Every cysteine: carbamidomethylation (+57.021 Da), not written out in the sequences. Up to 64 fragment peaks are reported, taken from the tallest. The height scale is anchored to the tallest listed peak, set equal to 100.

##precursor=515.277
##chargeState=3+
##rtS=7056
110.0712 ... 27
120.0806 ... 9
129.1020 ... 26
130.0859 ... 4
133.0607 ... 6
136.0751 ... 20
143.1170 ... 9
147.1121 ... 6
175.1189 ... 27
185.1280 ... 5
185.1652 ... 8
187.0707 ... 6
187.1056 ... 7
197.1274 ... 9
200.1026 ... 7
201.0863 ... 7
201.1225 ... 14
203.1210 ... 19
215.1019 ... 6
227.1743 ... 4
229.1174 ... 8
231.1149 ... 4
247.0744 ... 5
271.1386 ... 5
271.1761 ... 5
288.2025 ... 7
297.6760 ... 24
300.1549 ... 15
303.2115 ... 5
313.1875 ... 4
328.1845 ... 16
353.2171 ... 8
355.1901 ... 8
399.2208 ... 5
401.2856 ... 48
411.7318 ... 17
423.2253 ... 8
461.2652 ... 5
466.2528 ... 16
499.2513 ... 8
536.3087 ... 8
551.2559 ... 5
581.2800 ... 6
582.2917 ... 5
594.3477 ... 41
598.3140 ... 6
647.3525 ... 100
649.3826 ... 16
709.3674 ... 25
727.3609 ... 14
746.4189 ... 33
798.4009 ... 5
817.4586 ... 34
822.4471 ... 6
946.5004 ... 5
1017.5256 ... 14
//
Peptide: VDLAQAEAVMDLIR, probability 0.99
Share of listed intensity explained: 56%; Cleavages seen: 11 of 13; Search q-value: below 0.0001; Precursor neutral mass: 1542.809 Da
Labelled peaks: y1 175.1189, y2 288.2025, y3 401.2856, y5 647.3525, y6 746.4189, y7 817.4586, y8 946.5004, y9 1017.5256, b2 215.1019, b3 328.1845, b4 399.2208, b6 598.3140, b7 727.3609, b8 798.4009, y2-NH3 271.1761, a2 187.1056, internal LA 185.1280, internal AQ 200.1026, internal AE 201.0863, internal DL-CO 201.1225, internal VM-CO 203.1210, internal LI 227.1743, internal DL 229.1174, internal VM 231.1149, internal MD 247.0744, internal AQA 271.1386, internal DLA 300.1549, internal LAQ 313.1875

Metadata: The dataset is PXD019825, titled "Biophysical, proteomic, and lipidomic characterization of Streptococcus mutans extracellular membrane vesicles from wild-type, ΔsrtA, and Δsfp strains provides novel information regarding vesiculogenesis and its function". Biological source: Streptococcus mutans serotype C. Recorded for this sample: material: cytoplasmic membrane; medium: Terleckyj defined medium; genotype: srtA deletion. The digesting enzyme was trypsin. MS instrument: Q Exactive HF.